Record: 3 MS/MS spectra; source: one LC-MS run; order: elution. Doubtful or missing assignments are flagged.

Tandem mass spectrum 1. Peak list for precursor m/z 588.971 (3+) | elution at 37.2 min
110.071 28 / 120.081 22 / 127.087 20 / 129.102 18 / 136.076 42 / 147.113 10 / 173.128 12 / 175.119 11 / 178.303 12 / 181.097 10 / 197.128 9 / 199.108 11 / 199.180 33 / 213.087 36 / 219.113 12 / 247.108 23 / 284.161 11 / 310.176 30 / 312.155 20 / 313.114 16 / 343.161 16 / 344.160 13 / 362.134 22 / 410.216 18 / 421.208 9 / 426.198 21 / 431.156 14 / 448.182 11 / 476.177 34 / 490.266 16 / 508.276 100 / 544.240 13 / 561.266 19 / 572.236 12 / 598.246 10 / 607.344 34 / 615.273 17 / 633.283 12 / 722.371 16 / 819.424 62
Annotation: {"147.113": "y1 +K", "310.176": "y2 +Y", "508.276": "y4 +PT", "607.344": "y5 +V", "722.371": "y6 +D", "819.424": "y7 +P", "410.216": "y7++", "633.283": "b6", "129.102": "y1-H2O", "490.266": "y4-H2O", "615.273": "b6-H2O", "181.097": "PT-H2O internal", "197.128": "VP internal", "199.108": "PT internal", "213.087": "PD internal", "312.155": "VPD internal", "136.076": "imm. Y"}
Top hit: K[+43.0058]SSEASITVPDVPTYK, 40%

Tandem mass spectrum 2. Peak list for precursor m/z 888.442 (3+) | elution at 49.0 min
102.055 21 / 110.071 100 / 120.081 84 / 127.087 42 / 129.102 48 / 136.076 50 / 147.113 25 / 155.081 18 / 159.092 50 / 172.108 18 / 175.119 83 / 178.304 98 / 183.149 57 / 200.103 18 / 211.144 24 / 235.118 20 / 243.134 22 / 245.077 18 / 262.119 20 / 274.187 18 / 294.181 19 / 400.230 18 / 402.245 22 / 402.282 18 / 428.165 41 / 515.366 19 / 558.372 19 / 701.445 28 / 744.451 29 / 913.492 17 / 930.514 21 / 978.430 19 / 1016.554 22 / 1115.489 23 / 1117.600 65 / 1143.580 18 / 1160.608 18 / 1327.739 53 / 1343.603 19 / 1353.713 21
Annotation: none
Top hit: unassigned

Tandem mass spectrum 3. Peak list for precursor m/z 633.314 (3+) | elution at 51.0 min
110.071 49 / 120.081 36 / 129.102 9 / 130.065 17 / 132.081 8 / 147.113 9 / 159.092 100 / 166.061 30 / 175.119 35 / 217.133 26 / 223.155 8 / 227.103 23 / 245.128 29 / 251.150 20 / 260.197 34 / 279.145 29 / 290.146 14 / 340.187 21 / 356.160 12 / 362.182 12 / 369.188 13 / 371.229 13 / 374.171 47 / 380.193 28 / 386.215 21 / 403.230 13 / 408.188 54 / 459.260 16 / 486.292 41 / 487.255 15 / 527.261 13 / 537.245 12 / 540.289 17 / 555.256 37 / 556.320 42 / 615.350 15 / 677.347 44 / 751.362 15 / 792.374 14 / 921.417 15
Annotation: none
Top hit: no reliable match

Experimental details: Taxon: Scylla paramamosain. Proteolysis: trypsin. These are HCD spectra acquired on Orbitrap Fusion Lumos.